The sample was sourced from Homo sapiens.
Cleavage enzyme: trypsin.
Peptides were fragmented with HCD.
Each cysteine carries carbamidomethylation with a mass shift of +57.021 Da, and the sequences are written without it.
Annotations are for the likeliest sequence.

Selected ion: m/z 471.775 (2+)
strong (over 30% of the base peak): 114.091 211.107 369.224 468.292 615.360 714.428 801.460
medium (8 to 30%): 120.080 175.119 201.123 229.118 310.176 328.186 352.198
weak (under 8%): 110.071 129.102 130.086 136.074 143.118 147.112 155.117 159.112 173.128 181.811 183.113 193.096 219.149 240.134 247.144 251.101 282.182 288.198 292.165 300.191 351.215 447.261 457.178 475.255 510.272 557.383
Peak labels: {"615.360": "y5", "714.428": "y6", "211.107": "b2-H2O", "369.224": "y3", "114.091": "a1", "801.460": "y7", "468.292": "y4", "229.118": "b2", "201.123": "a2", "310.176": "b3-H2O", "120.080": "imm F", "352.198": "y3-NH3", "175.119": "y1", "328.186": "b3", "219.149": "internal VF-CO", "247.144": "internal VF", "475.255": "b4", "351.215": "y3-H2O", "300.191": "a3", "447.261": "a4"}
Potential peptides:
1. [+42.0106]-VSVFVPPR (almost certain, 99%)
Mods: acetylation on the N-terminus | Formula: C45H71N11O11 | Calculated monoisotopic mass: 941.5335 Da | Share of listed intensity explained: 90% | Cleavages seen: 6 of 7